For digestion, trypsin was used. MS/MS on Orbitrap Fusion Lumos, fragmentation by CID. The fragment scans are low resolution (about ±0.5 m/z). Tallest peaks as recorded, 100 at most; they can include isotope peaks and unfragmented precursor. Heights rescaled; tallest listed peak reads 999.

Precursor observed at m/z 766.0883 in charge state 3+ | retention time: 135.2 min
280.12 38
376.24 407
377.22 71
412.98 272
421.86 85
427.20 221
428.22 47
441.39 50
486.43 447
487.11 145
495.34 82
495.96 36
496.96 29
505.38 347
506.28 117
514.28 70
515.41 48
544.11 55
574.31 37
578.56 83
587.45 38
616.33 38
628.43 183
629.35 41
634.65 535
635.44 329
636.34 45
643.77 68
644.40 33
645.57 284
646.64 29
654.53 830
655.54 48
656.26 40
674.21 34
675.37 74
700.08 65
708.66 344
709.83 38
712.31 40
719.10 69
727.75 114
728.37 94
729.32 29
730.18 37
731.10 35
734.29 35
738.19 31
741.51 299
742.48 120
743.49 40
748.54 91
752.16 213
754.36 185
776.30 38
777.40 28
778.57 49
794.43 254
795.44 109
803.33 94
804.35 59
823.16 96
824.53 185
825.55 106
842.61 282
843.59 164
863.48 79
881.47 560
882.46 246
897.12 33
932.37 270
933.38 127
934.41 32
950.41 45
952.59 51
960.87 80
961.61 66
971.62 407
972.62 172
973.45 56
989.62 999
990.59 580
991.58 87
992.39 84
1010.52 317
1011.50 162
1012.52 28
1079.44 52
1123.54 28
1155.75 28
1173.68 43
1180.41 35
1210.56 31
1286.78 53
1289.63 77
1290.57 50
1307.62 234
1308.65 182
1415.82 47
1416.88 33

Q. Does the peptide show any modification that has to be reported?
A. Yes, record a TMT 6/10/11-plex tag on the N-terminus, carbamidomethylation on C13 and a TMT 6/10/11-plex tag on K16.

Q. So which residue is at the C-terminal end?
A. K = lysine.

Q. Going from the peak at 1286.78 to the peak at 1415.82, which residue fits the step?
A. The interval measures 129.04 and matches glutamate (E), residue mass 129.04.

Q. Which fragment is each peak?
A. 376.24 y1 +K(tmt), 505.38 y2 +E, 794.43 y4 +C(cam)E, 881.47 y5 +S, 1010.52 y6 +E, 1123.54 y7 +L, 1210.56 y8 +S, 1307.62 y9 +P, 654.53 y9²⁺, 727.75 y10²⁺ +F, 778.57 y11²⁺ +T, 628.43 b4, 741.51 b5 +I, 842.61 b6 +T, 421.86 b6²⁺, 989.62 b7 +F, 495.34 b7²⁺, 1173.68 b9 +PS, 587.45 b9²⁺, 1286.78 b10 +L, 1415.82 b11 +E, 708.66 b11²⁺, 752.16 b12²⁺ +S, 960.87 b15²⁺ +C(cam)EE, 863.48 y5-H2O, 1289.63 y9-H2O, 645.57 y9-H2O²⁺, 824.53 b6-H2O, 971.62 b7-H2O, 1155.75 b9-H2O, 578.56 b9-H2O²⁺, 823.16 b13-H2O²⁺, 377.22 y1 M+1, 506.28 y2 M+1, 629.35 b4 M+1, 742.48 b5 M+1, 795.44 y4 M+1, 825.55 b6-H2O M+1, 843.59 b6 M+1, 882.46 y5 M+1, 972.62 b7-H2O M+1, 990.59 b7 M+1, 1011.50 y6 M+1, 1290.57 y9-H2O M+1, 1308.65 y9 M+1, 1416.88 b11 M+1

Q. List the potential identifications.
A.
* (tmt)-ITAIITFPSLESC(cam)EEK(tmt), 0.99